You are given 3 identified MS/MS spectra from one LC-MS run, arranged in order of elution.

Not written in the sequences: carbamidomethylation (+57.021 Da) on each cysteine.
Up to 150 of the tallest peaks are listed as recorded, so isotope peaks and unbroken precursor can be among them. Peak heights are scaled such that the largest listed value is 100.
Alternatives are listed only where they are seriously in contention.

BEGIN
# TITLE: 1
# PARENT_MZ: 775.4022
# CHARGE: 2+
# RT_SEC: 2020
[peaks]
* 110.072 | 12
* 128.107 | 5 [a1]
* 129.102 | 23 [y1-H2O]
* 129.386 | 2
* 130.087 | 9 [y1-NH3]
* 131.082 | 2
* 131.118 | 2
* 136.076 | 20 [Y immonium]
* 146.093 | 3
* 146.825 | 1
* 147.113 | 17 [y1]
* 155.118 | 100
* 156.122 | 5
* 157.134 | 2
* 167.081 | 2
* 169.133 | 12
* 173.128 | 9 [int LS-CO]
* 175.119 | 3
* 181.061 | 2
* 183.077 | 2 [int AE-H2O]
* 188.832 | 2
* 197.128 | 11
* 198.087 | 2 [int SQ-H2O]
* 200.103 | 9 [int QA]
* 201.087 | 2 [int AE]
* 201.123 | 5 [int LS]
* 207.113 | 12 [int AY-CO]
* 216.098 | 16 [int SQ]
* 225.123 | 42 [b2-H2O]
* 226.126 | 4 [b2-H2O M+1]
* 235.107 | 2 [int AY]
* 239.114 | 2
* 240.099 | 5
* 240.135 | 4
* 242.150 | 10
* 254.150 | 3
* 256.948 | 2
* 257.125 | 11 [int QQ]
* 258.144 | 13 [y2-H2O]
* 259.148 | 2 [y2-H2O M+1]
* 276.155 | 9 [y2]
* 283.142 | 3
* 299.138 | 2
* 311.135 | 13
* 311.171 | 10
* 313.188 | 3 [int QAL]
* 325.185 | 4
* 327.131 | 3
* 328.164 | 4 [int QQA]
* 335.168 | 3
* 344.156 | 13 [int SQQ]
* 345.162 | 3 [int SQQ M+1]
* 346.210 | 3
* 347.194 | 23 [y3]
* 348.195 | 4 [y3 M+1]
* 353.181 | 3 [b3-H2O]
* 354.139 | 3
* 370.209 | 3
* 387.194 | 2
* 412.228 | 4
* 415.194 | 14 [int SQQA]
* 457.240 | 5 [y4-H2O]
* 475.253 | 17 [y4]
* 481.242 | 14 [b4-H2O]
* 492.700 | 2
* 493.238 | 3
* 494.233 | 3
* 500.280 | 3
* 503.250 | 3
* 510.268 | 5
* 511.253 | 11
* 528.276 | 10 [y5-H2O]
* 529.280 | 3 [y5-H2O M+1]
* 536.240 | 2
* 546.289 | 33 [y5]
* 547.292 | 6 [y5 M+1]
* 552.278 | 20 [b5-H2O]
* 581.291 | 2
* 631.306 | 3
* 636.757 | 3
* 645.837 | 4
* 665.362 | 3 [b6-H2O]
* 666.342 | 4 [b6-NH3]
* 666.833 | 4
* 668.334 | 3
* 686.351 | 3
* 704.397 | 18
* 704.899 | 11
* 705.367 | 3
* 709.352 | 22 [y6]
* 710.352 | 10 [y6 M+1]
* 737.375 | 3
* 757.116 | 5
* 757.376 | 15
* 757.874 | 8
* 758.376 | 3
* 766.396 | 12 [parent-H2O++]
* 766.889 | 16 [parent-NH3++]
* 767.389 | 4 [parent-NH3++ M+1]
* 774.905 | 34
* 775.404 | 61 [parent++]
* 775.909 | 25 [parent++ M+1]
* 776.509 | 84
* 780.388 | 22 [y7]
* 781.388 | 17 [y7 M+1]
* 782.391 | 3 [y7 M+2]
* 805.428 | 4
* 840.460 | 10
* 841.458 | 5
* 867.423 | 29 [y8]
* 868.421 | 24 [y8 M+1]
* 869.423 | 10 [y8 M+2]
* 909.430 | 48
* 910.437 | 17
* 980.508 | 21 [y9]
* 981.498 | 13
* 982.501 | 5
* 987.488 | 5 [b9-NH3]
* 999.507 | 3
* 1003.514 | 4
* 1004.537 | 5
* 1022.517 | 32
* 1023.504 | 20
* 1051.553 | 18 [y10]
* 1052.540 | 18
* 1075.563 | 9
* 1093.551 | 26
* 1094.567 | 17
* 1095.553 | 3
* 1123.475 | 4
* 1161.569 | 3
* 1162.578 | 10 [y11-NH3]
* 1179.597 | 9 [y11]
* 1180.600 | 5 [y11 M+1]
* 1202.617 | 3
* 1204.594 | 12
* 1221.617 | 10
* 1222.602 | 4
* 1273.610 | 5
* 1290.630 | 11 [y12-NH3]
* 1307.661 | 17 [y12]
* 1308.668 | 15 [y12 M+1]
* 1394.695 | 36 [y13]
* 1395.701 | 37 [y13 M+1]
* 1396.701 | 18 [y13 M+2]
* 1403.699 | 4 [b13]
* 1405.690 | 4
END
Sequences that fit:
1. [+42.0106]-ISQQALSAYAQAEK: probable, 90%
Modifications: acetylation on the N-terminus

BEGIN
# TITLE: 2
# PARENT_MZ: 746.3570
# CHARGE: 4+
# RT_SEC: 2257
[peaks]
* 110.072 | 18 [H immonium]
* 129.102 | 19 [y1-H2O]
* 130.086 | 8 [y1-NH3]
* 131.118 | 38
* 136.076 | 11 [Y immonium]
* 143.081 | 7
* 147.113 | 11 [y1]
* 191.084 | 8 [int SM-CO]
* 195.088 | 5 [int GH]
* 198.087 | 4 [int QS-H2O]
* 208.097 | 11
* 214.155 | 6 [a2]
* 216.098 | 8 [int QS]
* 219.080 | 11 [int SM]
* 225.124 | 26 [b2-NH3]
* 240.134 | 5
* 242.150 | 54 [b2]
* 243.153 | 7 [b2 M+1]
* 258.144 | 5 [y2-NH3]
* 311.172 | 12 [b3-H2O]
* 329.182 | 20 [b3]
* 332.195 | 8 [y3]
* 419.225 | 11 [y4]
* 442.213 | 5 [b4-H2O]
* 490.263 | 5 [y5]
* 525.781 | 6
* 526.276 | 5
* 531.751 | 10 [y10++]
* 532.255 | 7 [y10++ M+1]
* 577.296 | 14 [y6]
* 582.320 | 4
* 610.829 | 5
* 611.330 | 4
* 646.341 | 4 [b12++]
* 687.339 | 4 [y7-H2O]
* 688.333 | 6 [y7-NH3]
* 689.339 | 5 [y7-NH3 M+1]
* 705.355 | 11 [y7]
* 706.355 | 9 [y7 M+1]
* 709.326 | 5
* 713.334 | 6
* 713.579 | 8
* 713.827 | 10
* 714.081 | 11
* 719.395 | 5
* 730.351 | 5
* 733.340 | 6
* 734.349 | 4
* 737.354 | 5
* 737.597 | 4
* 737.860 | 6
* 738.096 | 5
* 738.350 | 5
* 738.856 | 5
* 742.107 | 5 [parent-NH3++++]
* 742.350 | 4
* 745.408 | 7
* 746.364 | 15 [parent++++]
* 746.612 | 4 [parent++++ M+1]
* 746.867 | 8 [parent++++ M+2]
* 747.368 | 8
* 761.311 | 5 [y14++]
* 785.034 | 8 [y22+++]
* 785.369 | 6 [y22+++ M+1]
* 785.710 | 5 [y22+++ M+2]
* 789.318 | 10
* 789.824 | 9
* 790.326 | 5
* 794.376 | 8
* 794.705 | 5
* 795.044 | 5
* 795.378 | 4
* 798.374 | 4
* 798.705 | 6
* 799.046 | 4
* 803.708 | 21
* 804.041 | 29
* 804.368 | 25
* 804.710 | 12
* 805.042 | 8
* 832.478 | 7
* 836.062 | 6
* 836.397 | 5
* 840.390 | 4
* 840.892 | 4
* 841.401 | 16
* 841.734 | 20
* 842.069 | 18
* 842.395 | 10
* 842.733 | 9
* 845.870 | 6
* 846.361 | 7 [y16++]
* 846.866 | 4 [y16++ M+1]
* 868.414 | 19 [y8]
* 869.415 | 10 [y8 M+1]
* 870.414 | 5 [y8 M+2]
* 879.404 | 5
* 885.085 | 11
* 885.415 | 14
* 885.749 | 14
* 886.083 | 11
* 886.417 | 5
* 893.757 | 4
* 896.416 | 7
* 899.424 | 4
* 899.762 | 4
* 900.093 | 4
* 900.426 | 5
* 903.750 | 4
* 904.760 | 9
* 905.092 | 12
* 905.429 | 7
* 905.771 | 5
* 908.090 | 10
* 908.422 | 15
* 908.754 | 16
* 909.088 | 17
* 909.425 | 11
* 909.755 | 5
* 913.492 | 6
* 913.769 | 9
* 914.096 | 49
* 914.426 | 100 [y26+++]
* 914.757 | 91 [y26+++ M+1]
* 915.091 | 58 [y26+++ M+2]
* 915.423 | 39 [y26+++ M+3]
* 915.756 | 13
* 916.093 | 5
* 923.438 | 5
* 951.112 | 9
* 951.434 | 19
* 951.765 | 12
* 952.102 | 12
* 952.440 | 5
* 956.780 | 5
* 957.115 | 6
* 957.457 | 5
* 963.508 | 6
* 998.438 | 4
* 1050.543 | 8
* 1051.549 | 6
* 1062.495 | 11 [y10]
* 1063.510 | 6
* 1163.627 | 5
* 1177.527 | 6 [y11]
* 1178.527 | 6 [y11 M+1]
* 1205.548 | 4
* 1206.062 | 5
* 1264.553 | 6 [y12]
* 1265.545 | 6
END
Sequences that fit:
1. LQSMLGSLRPAHLGPCSDGHYQSASGQK: probable, 90%
Modifications: only the fixed ones

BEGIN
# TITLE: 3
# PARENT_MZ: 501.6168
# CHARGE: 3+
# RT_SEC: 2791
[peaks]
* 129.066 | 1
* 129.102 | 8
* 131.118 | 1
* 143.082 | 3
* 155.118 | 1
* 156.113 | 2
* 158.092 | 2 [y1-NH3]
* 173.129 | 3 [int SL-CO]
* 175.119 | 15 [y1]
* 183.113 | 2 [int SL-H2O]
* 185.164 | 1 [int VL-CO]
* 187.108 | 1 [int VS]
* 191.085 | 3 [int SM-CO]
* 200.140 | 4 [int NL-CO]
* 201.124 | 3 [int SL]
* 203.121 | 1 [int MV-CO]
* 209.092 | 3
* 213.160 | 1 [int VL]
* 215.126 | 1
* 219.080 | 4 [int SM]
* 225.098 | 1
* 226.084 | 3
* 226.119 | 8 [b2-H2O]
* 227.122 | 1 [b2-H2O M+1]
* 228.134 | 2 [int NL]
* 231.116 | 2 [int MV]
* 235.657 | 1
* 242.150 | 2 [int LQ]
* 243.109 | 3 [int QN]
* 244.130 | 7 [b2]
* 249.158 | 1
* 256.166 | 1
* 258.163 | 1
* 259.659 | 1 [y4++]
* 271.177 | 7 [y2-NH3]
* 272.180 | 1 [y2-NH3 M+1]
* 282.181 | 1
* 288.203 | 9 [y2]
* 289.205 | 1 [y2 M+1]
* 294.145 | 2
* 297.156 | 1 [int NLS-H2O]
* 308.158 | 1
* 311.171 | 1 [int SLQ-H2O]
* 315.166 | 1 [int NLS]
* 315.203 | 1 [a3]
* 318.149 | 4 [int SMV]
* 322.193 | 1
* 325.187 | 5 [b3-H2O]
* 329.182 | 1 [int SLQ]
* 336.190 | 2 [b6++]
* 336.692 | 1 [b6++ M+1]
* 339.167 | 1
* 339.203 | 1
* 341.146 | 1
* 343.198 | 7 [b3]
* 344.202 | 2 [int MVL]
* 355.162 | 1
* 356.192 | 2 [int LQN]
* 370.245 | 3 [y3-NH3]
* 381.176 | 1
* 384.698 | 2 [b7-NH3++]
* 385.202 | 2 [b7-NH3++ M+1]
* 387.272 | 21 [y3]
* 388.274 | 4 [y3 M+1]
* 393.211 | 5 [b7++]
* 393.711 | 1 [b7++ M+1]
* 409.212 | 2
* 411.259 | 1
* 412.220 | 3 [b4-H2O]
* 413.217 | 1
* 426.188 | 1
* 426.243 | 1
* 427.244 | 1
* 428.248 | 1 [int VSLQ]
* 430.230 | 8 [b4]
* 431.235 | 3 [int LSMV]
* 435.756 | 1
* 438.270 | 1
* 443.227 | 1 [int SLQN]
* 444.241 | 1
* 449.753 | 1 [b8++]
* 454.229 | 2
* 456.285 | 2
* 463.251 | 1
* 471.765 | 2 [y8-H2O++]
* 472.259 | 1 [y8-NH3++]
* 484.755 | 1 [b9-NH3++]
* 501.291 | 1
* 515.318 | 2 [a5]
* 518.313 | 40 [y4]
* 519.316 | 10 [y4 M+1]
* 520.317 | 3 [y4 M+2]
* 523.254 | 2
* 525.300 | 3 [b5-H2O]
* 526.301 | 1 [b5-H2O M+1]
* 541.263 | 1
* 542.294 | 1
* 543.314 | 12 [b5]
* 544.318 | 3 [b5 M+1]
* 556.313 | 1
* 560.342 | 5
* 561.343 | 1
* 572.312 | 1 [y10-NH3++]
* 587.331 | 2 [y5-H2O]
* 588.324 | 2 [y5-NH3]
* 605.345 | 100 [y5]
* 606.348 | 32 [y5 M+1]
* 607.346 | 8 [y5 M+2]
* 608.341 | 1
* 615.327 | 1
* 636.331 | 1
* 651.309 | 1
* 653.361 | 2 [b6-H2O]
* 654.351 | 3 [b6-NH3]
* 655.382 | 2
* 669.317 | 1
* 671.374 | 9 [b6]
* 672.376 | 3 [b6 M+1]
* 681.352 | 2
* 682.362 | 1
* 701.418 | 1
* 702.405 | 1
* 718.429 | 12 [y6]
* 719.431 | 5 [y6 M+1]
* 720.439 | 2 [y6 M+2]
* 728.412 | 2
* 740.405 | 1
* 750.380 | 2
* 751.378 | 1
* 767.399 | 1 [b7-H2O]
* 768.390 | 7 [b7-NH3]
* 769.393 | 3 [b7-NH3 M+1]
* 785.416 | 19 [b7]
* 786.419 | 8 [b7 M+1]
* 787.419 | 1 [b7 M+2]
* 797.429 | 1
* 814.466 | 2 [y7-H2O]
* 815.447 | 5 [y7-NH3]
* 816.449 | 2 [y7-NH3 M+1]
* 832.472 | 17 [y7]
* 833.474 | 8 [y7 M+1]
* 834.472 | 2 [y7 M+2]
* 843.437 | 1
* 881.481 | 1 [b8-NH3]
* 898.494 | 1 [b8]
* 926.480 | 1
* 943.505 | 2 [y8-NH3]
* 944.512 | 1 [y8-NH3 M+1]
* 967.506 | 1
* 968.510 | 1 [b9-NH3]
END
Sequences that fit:
1. N[+0.9840]KVSLQNLSMVLR: secure, 98%
Modifications: deamidation on N1

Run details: Derived from Homo sapiens. The peptides come from proteins digested with trypsin. The fragmentation method was HCD.